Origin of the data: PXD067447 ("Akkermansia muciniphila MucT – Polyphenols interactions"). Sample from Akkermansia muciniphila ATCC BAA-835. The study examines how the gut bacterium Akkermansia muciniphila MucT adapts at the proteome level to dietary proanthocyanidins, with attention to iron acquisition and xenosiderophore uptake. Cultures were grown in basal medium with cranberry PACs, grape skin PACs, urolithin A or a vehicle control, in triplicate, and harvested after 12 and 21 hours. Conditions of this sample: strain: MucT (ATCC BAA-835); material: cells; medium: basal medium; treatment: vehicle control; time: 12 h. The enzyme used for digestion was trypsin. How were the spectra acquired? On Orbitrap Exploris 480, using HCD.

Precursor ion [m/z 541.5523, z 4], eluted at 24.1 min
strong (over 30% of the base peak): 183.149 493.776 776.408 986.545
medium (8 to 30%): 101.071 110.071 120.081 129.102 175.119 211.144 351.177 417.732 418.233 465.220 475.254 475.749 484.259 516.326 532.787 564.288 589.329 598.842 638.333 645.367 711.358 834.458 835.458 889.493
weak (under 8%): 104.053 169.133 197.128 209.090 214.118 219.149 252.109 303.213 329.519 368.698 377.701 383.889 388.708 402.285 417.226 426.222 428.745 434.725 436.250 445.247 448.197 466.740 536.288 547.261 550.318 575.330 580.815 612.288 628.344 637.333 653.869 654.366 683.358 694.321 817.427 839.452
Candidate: VNHNVFKQPIPLMENVKR
Match confidence: 0.99
Mods: none
Calculated monoisotopic mass: 2162.1783 Da
Matched intensity: 75%
Cleavages seen: 16 of 17
Protein: Aminoglycoside phosphotransferase domain-containing protein (Amuc_0030, B2UL88)
Taxon: Akkermansia muciniphila
Assignments: Q immonium (101.07) | M immonium (104.05) | H immonium (110.07) | F immonium (120.08) | y1 (175.12) | PI-CO internal (183.15) | PI internal (211.14) | b2 (214.12) | NH internal (252.11) | y2 (303.21) | y8(3+) (329.52) | b3 (351.18) | y6(2+) (388.71) | y3 (402.29) | y7(2+) (445.25) | b4-NH3 (448.20) | b4 (465.22) | b8-H2O(2+) (475.25) | b8-NH3(2+) (475.75) | b8(2+) (484.26) | y8(2+) (493.78) | y4 (516.33) | b9(2+) (532.79) | b5-NH3 (547.26) | y9(2+) (550.32) | b5 (564.29) | b10-NH3(2+) (580.82) | b10(2+) (589.33) | y10(2+) (598.84) | y5-NH3 (628.34) | y5 (645.37) | y11-H2O(2+) (653.87) | y11-NH3(2+) (654.37) | a6 (683.36) | b6 (711.36) | y6 (776.41) | b7 (839.45) | y7 (889.49) | y8 (986.55)